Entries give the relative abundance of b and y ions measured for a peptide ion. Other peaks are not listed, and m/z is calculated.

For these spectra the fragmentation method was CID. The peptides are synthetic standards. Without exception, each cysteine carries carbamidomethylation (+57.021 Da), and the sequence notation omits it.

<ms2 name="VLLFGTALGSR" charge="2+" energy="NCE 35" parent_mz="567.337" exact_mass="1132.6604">
<peaks>
<pt mz="1034.599" intensity="20" assignment="y10"/>
<pt mz="959.556" intensity="10" assignment="b10"/>
<pt mz="921.515" intensity="709" assignment="y9"/>
<pt mz="872.524" intensity="70" assignment="b9"/>
<pt mz="815.503" intensity="180" assignment="b8"/>
<pt mz="808.431" intensity="959" assignment="y8"/>
<pt mz="702.419" intensity="120" assignment="b7"/>
<pt mz="661.363" intensity="999" assignment="y7"/>
<pt mz="631.381" intensity="60" assignment="b6"/>
<pt mz="604.341" intensity="200" assignment="y6"/>
<pt mz="530.334" intensity="150" assignment="b5"/>
<pt mz="517.803" intensity="90" assignment="y10²⁺"/>
<pt mz="503.294" intensity="210" assignment="y5"/>
<pt mz="473.312" intensity="260" assignment="b4"/>
<pt mz="461.261" intensity="609" assignment="y9²⁺"/>
<pt mz="432.257" intensity="320" assignment="y4"/>
<pt mz="404.719" intensity="10" assignment="y8²⁺"/>
<pt mz="326.244" intensity="380" assignment="b3"/>
<pt mz="319.172" intensity="360" assignment="y3"/>
<pt mz="262.151" intensity="80" assignment="y2"/>
<pt mz="213.160" intensity="460" assignment="b2"/>
<pt mz="175.119" intensity="20" assignment="y1"/>
</peaks>
</ms2>

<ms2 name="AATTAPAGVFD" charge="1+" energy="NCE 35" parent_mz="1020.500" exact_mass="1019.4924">
<peaks>
<pt mz="887.462" intensity="160" assignment="b10"/>
<pt mz="878.425" intensity="80" assignment="y9"/>
<pt mz="777.378" intensity="50" assignment="y8"/>
<pt mz="740.394" intensity="310" assignment="b9"/>
<pt mz="676.330" intensity="120" assignment="y7"/>
<pt mz="641.325" intensity="30" assignment="b8"/>
<pt mz="605.293" intensity="999" assignment="y6"/>
<pt mz="584.304" intensity="20" assignment="b7"/>
<pt mz="416.214" intensity="10" assignment="b5"/>
<pt mz="380.182" intensity="20" assignment="y3"/>
</peaks>
</ms2>

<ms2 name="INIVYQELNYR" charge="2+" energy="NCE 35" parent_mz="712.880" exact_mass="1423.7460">
<peaks>
<pt mz="1250.642" intensity="48" assignment="b10"/>
<pt mz="1197.626" intensity="190" assignment="y9"/>
<pt mz="1087.578" intensity="127" assignment="b9"/>
<pt mz="1084.542" intensity="476" assignment="y8"/>
<pt mz="985.474" intensity="999" assignment="y7"/>
<pt mz="973.535" intensity="159" assignment="b8"/>
<pt mz="860.451" intensity="254" assignment="b7"/>
<pt mz="822.410" intensity="333" assignment="y6"/>
<pt mz="731.409" intensity="95" assignment="b6"/>
<pt mz="694.352" intensity="983" assignment="y5"/>
<pt mz="656.338" intensity="143" assignment="y10²⁺"/>
<pt mz="603.350" intensity="111" assignment="b5"/>
<pt mz="599.317" intensity="491" assignment="y9²⁺"/>
<pt mz="565.309" intensity="238" assignment="y4"/>
<pt mz="542.775" intensity="16" assignment="y8²⁺"/>
<pt mz="493.241" intensity="48" assignment="y7²⁺"/>
<pt mz="452.225" intensity="254" assignment="y3"/>
<pt mz="440.287" intensity="206" assignment="b4"/>
<pt mz="341.218" intensity="254" assignment="b3"/>
<pt mz="338.182" intensity="127" assignment="y2"/>
<pt mz="228.134" intensity="127" assignment="b2"/>
</peaks>
</ms2>